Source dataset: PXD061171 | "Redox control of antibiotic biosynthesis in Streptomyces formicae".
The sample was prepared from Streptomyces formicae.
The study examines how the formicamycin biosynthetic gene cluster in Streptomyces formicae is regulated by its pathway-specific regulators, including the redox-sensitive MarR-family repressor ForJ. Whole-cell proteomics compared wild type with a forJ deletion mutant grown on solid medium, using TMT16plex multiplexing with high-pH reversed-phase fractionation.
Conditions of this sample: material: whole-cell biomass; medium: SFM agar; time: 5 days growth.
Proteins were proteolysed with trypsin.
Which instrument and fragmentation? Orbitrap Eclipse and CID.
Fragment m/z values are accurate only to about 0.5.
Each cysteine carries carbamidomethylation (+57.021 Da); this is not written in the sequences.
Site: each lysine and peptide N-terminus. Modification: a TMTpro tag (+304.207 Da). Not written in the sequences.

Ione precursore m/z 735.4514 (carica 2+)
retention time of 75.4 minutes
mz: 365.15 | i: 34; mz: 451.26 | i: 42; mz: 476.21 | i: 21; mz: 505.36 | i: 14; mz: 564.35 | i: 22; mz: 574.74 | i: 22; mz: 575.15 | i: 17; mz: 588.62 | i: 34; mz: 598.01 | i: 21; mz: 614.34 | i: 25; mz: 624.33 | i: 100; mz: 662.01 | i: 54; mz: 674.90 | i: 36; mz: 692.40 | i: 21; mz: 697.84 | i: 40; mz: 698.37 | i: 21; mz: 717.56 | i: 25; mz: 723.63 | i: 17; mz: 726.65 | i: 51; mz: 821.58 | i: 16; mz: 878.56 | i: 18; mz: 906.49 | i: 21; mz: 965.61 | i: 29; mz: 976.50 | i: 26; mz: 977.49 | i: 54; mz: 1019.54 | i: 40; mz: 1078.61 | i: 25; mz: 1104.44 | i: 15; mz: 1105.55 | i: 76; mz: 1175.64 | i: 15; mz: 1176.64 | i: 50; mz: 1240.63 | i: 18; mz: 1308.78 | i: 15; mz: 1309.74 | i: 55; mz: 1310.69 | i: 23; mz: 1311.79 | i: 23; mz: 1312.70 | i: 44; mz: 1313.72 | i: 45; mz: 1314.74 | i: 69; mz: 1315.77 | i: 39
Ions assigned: 451.26 -> y(1), 692.40 -> y(3), 878.56 -> y(4), 965.61 -> y(5), 1078.61 -> y(6), 505.36 -> b(2), 906.49 -> b(5), 1019.54 -> b(6), 564.35 -> y(2) or a(3), 726.65 -> parent-H2O²⁺
Proposed peptide: SLSWQLK
Estimated confidence: 99%
Modifications: only the fixed ones
Molecular formula: C56[13C]14H114N12[15N]4O17
Bond coverage: 6 of 6
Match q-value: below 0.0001
Precursor neutral mass: 1468.888 Da
Stretches of unproven order: none